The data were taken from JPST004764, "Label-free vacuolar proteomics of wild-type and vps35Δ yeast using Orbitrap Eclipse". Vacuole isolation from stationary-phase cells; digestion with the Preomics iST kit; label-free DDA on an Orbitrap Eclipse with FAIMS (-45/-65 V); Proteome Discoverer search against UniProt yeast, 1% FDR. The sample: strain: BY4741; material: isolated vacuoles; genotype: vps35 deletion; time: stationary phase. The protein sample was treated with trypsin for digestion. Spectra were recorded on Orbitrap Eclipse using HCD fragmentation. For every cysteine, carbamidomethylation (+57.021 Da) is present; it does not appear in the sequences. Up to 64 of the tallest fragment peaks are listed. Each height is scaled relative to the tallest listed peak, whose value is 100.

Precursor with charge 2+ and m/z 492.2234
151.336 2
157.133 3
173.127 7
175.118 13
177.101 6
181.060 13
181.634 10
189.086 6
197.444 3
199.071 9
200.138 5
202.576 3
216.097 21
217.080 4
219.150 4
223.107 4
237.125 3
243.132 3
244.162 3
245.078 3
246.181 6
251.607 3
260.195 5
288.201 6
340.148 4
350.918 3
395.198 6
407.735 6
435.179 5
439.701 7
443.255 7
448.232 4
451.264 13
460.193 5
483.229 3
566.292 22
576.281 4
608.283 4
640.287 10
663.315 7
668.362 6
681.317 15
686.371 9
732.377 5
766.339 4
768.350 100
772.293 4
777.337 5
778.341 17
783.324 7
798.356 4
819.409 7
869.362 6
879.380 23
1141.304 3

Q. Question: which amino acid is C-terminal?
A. It is arginine (R).

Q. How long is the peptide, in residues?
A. A total of 8 residues.

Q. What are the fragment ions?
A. 175.118 -> y1 | 288.201 -> y2 | 451.264 -> y3 | 566.292 -> y4 | 681.317 -> y5 | 768.350 -> y6 | 216.097 -> b2 | 879.380 -> y7-NH3 | 439.701 -> y7-H2O^2+ | 199.071 -> b2-NH3

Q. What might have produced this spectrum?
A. SQSDDYIR
How sure: 99%